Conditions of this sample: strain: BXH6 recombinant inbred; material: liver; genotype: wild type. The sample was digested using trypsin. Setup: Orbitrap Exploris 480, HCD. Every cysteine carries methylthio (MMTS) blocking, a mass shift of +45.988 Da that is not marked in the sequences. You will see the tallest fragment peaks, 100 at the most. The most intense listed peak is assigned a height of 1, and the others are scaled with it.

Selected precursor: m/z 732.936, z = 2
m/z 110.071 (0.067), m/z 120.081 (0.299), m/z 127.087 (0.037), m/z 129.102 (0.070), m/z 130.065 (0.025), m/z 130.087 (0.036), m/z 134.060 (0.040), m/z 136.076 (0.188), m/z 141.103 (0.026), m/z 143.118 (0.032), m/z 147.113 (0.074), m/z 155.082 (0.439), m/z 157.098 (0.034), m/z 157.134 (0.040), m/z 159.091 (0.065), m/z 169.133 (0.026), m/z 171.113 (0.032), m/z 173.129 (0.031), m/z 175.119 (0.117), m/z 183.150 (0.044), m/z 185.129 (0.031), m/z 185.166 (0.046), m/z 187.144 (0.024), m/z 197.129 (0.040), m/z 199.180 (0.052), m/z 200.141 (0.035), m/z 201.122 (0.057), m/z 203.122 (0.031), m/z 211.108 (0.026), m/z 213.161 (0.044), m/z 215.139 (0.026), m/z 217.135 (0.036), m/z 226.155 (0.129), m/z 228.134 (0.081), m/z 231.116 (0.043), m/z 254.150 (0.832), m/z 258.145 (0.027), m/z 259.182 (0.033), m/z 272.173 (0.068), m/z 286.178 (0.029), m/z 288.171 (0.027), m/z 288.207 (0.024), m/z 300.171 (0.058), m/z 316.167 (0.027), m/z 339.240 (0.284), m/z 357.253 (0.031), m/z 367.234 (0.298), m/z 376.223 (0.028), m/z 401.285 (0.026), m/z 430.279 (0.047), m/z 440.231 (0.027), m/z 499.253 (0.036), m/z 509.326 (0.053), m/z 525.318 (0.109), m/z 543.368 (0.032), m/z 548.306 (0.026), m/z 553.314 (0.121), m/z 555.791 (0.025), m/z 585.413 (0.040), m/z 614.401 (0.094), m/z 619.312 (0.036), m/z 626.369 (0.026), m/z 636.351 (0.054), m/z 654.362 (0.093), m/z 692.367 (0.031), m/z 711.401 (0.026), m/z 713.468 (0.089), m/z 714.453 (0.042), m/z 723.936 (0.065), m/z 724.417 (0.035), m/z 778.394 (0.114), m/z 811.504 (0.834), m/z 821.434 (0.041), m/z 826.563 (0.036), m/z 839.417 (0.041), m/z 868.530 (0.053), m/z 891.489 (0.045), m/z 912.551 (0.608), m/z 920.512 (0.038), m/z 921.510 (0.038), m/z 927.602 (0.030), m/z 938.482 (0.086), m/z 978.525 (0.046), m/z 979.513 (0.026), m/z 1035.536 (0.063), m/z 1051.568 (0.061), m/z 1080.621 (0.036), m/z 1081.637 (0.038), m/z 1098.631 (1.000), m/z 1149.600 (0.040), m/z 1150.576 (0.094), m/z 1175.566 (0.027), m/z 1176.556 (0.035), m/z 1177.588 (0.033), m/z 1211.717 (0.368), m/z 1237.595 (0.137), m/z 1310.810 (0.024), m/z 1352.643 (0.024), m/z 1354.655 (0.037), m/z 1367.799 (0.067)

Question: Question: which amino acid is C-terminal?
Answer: R, arginine.

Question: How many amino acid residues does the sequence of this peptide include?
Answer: 13 amino acid residues.

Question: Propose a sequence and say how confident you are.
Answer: PGVIWTPELALLR [secure]

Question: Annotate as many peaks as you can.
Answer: 175.119 y1, 288.207 y2, 401.285 y3, 585.413 y5, 714.453 y6, 811.504 y7, 912.551 y8, 1098.631 y9, 1211.717 y10, 1367.799 y12, 155.082 b2, 254.150 b3, 367.234 b4, 553.314 b5, 654.362 b6, 1080.621 y9-H2O, 636.351 b6-H2O, 127.087 a2, 226.155 a3, 339.240 a4, 525.318 a5, 626.369 a6, 724.417 p-NH3++, 129.102 internal-GV-CO, 157.098 internal-GV, 157.134 internal-LA-CO, 185.129 internal-LA, 185.166 internal-VI-CO, 213.161 internal-VI, 300.171 internal-IW, 159.091 Imm-W